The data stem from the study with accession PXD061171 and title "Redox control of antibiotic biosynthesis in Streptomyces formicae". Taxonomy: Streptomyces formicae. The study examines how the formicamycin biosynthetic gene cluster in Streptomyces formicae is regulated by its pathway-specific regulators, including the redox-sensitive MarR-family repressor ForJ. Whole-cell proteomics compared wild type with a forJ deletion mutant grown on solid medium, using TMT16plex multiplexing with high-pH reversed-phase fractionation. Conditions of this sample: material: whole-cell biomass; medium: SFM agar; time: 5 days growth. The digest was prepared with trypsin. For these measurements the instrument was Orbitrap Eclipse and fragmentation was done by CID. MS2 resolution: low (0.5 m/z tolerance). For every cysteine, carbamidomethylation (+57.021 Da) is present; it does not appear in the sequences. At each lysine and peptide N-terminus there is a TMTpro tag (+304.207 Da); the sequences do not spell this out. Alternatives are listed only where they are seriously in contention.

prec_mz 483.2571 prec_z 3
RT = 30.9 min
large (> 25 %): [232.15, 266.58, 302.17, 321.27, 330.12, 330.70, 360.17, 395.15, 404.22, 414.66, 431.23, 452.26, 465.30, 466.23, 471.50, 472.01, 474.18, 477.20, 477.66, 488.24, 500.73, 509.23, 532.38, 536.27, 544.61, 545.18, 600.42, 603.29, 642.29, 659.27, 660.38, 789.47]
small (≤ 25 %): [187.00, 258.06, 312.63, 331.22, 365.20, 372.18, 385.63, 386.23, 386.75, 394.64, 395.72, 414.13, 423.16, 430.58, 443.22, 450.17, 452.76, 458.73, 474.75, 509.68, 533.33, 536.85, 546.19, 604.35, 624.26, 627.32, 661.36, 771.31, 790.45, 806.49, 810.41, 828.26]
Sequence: VQAGENGGAQGR
Conf.: confident, 99%
Chemical formula: C52[13C]7H99N19[15N]2O21
Intensity explained: 48%
Protein's organism: Streptomyces formicae
Observed mass: 1446.749 Da
Assigned peaks:
mz,ion
545.18,y6 or b9^2
477.20,prec-H2O^3
395.15,y8^2
532.38,b2
603.29,b3
452.26,b6^2
659.27,y7
360.17,y3
330.12,y7^2
431.23,y4
488.24,y5
232.15,y2
789.47,b5
509.23,b8^2
642.29,y7-NH3 or b4-H2O
404.22,b1
604.35,b3 isotope
423.16,y9^2
458.73,y10^2
533.33,b2 isotope
443.22,b6-H2O^2
790.45,b5 isotope